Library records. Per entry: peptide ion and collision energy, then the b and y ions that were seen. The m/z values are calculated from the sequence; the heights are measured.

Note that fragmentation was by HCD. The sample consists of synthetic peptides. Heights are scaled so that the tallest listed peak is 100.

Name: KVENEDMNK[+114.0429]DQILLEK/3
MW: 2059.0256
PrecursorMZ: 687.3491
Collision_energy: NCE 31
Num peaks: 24
147.113 51 y1
276.155 58 y2
358.167 11 b6^2
389.239 78 y3
471.256 31 b4
502.324 70 y4
550.819 22 y8^2
600.299 17 b5
601.777 10 b9^2
607.841 15 y9^2
615.408 30 y5
659.291 15 b10^2
673.361 13 y10^2
715.326 45 b6
723.320 10 b11^2
730.874 9 y11^2
743.466 37 y6
779.862 11 b12^2
836.404 12 b13^2
846.366 27 b7
858.493 100 y7
960.409 20 b8
1100.631 21 y8
1214.674 7 y9

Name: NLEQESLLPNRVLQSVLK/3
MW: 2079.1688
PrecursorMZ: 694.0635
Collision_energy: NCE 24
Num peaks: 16
147.113 1 y1
228.134 40 b2
260.197 1 y2
357.177 16 b3
485.235 4 b4
577.356 30 y10^2
614.278 3 b5
633.898 16 y11^2
690.440 8 y12^2
701.310 1 b6
733.956 26 y13^2
798.478 32 y14^2
814.394 1 b7
862.507 58 y15^2
927.028 100 y16^2
983.570 1 y17^2

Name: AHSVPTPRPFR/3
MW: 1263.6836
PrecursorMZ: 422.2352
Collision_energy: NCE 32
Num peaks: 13
175.119 11 y1
209.103 41 b2
296.135 5 b3
336.701 6 y5^2
387.224 1 y6^2
395.204 2 b4
419.240 7 y3
435.751 40 y7^2
485.285 21 y8^2
528.801 100 y9^2
597.331 3 y10^2
672.394 3 y5
870.494 8 y7

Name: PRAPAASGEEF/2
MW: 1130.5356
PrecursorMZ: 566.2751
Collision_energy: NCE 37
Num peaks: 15
166.086 100 y1
247.148 2 b5^2
254.161 23 b2
282.666 2 b6^2
295.129 4 y2
325.198 13 b3
354.693 4 b8^2
419.214 2 b9^2
422.251 2 b4
493.288 20 b5
564.325 36 b6
651.357 17 b7
708.379 44 b8
837.421 46 b9
966.464 11 b10

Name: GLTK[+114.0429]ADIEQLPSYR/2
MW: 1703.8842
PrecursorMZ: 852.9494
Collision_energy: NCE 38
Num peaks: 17
171.113 10 b2
175.119 21 y1
272.160 4 b3
338.182 6 y2
425.214 8 y3
514.298 3 b4
522.267 100 y4
585.336 3 b5
635.351 25 y5
700.362 2 b6
763.410 35 y6
892.452 50 y7
1005.536 63 y8
1120.563 65 y9
1191.600 96 y10
1433.738 10 y11
1534.786 4 y12

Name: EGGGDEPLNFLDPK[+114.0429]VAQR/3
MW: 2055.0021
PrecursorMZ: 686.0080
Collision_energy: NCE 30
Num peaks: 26
175.119 7 y1
187.071 3 b2
244.093 1 b3
358.214 3 y5^2
374.215 18 y3
406.741 100 y6^2
416.141 4 b5
464.254 16 y7^2
473.283 17 y4
520.796 3 y8^2
545.184 5 b6
594.330 5 y9^2
642.237 1 b7
651.352 7 y10^2
707.894 3 y11^2
715.421 6 y5
756.420 52 y12^2
812.474 98 y6
820.941 3 y13^2
869.364 5 b9
927.501 44 y7
935.476 1 y16^2
1016.432 4 b10
1040.585 21 y8
1187.653 10 y9
1301.696 8 y10

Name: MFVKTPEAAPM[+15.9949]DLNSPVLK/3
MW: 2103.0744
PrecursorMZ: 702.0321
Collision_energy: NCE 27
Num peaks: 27
147.113 6 y1
260.197 4 y2
279.116 6 b2
378.185 3 b3
417.215 1 b7^2
452.733 3 b8^2
456.318 4 y4
488.252 2 b9^2
506.280 1 b4
536.778 2 b10^2
543.350 3 y5
565.300 100 y10^2
600.818 3 y11^2
607.327 4 b5
657.393 8 y6
749.385 4 y14^2
770.477 4 y7
833.423 3 b7
863.956 3 y16^2
885.504 13 y8
904.460 9 b8
913.490 4 y17^2
975.497 21 b9
1032.539 5 y9
1072.550 1 b10
1129.592 16 y10
1200.629 1 y11

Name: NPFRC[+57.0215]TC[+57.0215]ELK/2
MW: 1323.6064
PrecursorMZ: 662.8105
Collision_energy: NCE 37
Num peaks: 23
147.113 80 y1
212.103 7 b2
260.197 49 y2
359.171 8 b3
388.679 8 b6^2
389.239 4 y3
405.678 5 y6^2
468.694 6 b7^2
515.273 11 b4
533.216 9 b8^2
549.270 7 y4
557.263 2 y8^2
605.789 23 y9^2
650.318 4 y5
675.303 5 b5
776.351 14 b6
810.348 9 y6
936.381 18 b7
966.450 6 y7
1065.424 100 b8
1113.518 8 y8
1178.508 12 b9
1210.571 5 y9